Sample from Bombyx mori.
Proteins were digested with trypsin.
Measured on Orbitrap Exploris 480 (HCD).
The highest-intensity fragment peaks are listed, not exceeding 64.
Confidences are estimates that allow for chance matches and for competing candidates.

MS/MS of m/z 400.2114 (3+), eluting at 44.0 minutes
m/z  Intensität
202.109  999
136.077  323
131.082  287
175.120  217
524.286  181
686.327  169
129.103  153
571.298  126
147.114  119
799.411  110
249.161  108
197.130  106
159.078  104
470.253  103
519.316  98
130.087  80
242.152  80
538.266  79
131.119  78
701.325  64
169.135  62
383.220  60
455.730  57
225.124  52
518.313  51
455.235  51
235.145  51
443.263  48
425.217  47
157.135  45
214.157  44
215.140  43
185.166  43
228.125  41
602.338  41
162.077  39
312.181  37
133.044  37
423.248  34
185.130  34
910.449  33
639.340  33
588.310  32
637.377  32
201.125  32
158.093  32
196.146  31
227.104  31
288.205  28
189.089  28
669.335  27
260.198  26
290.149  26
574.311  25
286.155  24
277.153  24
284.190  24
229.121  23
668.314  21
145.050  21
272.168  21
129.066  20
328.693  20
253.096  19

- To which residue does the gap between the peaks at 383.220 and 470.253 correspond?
  Delta = 87.033; match: serine (S) (residue mass 87.032).

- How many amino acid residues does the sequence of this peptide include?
  It has 11 residues.

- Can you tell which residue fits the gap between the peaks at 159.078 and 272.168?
  Delta = 113.090; match: leucine or isoleucine (L/I) (residue mass 113.084).

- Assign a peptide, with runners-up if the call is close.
  1. SALQLDTSAHR, probability 0.99

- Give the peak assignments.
  131.082 → a2
158.093 → y1-NH3
159.078 → b2
175.120 → y1
272.168 → b3
277.153 → y5-H2O++
286.155 → y5++
312.181 → y2
383.220 → y3
455.235 → y8-H2O++
455.730 → y8-NH3++
470.253 → y4
571.298 → y5
668.314 → y6-H2O
686.327 → y6
799.411 → y7
910.449 → y8-NH3

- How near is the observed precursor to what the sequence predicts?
  Calc. m/z 400.2107, error +1.8 ppm.

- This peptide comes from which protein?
  Vitellogenin (VG, Q27309), residues 145 to 155; the same sequence is also encoded elsewhere (other genes: 1).

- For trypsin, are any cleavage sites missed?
  None were missed.